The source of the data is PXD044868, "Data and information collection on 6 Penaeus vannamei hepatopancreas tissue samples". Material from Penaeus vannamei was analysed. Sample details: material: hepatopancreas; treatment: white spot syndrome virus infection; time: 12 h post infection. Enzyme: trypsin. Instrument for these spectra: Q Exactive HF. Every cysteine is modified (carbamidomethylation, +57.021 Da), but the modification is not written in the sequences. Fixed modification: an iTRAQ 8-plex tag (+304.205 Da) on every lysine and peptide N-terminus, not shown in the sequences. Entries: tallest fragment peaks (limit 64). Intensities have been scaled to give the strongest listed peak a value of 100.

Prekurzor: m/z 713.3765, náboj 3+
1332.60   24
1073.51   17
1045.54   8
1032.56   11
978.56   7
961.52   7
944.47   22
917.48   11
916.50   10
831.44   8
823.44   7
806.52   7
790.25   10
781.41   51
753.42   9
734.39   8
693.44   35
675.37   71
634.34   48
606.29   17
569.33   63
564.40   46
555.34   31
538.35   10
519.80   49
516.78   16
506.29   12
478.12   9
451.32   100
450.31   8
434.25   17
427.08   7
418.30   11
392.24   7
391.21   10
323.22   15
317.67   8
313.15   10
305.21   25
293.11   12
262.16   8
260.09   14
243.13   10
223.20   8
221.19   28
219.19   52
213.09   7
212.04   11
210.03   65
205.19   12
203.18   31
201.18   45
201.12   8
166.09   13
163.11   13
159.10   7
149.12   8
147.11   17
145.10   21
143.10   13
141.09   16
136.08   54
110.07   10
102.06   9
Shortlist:
- SNQFYESGDIEIK | near certain, 99%
Modifications: only the fixed ones
Chemical formula: C81[13C]14H148N22[15N]2O31
Monoisotopic mass: 2137.1153 Da
Mass error: -3.6 ppm
Share of listed intensity explained: 37%
Backbone bonds with an ion: 11 of 12
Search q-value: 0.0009
Organism: Penaeus vannamei
Precursor neutral mass: 2137.108 Da
What each peak is: 102.06 is immonium E; 136.08 is immonium Y; 260.09 is internal SGD; 305.21 is cleaved tag; 392.24 is b1; 451.32 is y1; 506.29 is b2; 564.40 is y2; 634.34 is b3; 693.44 is y3; 753.42 is a4; 781.41 is b4; 806.52 is y4; 944.47 is b5; 978.56 is y6; 1073.51 is b6; 1332.60 is b9